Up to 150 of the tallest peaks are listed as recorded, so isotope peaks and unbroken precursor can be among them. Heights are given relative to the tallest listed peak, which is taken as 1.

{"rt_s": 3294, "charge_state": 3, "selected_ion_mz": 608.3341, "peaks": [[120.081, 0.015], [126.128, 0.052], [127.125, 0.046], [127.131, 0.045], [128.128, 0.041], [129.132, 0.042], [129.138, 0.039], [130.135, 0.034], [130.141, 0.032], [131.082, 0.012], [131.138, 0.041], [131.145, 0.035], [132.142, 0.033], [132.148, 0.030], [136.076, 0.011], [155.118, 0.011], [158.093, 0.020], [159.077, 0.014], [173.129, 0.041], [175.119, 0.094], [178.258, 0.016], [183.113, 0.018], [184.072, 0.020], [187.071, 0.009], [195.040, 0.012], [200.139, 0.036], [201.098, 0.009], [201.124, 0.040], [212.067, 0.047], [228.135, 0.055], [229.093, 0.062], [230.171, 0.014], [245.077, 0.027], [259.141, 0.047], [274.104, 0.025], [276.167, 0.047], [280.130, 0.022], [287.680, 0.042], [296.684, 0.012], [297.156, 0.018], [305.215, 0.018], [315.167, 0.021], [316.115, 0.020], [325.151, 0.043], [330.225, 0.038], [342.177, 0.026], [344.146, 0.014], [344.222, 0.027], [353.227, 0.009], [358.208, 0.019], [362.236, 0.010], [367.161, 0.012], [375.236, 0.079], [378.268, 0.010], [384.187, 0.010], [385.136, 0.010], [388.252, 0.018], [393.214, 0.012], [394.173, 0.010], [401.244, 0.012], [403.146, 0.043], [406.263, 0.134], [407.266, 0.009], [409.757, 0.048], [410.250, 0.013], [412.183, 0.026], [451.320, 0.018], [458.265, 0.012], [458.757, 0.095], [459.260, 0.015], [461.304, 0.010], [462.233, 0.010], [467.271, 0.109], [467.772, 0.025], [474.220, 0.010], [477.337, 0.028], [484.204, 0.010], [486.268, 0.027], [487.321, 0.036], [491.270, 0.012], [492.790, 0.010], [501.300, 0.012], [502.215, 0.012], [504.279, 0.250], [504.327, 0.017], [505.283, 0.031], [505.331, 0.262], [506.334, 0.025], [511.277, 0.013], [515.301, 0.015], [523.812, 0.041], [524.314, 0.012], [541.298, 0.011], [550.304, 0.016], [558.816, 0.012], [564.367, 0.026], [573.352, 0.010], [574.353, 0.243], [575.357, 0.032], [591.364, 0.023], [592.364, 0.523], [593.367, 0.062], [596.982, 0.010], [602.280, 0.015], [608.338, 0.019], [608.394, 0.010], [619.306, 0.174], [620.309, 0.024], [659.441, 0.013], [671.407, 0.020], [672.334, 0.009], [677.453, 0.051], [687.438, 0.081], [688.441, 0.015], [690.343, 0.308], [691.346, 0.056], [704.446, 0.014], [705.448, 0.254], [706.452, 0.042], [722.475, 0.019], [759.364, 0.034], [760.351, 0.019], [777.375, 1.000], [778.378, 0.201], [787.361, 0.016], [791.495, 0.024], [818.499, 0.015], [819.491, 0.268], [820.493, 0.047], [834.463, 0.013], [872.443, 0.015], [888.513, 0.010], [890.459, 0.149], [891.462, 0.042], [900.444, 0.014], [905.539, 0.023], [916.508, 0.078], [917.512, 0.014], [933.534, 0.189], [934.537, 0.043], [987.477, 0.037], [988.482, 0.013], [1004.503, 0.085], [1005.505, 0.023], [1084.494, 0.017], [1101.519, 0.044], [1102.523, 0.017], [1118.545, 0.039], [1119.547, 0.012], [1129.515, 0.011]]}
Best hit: [TMTpro]-TVSLNNLSADEVTR
Chance of being right: 0.99
Modifications: a TMTpro tag on the N-terminus; Error: +2.6 ppm; Bond coverage: 13 of 13; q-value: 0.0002; Taxon: Mus musculus; Neutral mass: 1821.980 Da; Order not fixed by the main ion series: none
Fragment ions: 126.128 tag reporter; 127.125 tag reporter; 127.131 tag reporter; 128.128 tag reporter; 129.132 tag reporter; 129.138 tag reporter; 130.135 tag reporter; 130.141 tag reporter; 131.082 int. SA-CO; 131.138 tag reporter; 131.145 tag reporter; 132.142 tag reporter; 132.148 tag reporter; 158.093 y1-NH3; 159.077 int. SA; 173.129 int. SL-CO; 175.119 y1; 183.113 int. SL-H2O; 187.071 int. AD; 200.139 int. LN-CO; 201.098 int. NN-CO; 201.124 int. SL; 228.135 int. LN; 229.093 int. NN; 245.077 int. DE; 259.141 y2-NH3; 274.104 int. SAD; 276.167 y2; 297.156 int. SLN-H2O; 305.215 whole tag; 315.167 int. SLN; 316.115 int. ADE; 342.177 int. LNN; 344.146 int. DEV; 358.208 y3-NH3; 375.236 y3; 378.268 a1; 403.146 int. SADE; 406.263 b1; 407.266 b1+i; 477.337 a2; 486.268 y4-H2O; 487.321 b2-H2O; 504.279 y4; 505.283 y4+i; 505.331 b2; 506.334 b2+i; 564.367 a3; 574.353 b3-H2O; 575.357 b3-H2O+i; 592.364 b3; 593.367 b3+i; 602.280 y5-NH3; 608.338 prec(3+); 619.306 y5; 620.309 y5+i; 672.334 y6-H2O; 677.453 a4; 687.438 b4-H2O; 688.441 b4-H2O+i; 690.343 y6; 691.346 y6+i; 705.448 b4; 706.452 b4+i; 759.364 y7-H2O; 760.351 y7-NH3; 777.375 y7; 778.378 y7+i; 791.495 a5; 819.491 b5; 820.493 b5+i; 872.443 y8-H2O; 890.459 y8; 891.462 y8+i; 905.539 a6; 916.508 b6-NH3; 917.512 b6-NH3+i; 933.534 b6; 934.537 b6+i; 987.477 y9-NH3; 988.482 y9-NH3+i; 1004.503 y9; 1005.505 y9+i; 1101.519 y10-NH3; 1102.523 y10-NH3+i; 1118.545 y10; 1119.547 y10+i

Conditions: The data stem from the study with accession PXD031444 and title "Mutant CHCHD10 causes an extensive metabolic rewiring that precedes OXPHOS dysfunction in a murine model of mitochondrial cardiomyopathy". The origin of the sample is Mus musculus. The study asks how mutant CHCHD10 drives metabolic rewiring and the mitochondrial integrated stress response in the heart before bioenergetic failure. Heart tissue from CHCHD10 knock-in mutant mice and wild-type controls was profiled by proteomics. Recorded for this sample: material: heart. The enzyme used for digestion was trypsin. Acquisition: HCD on Orbitrap Fusion Lumos.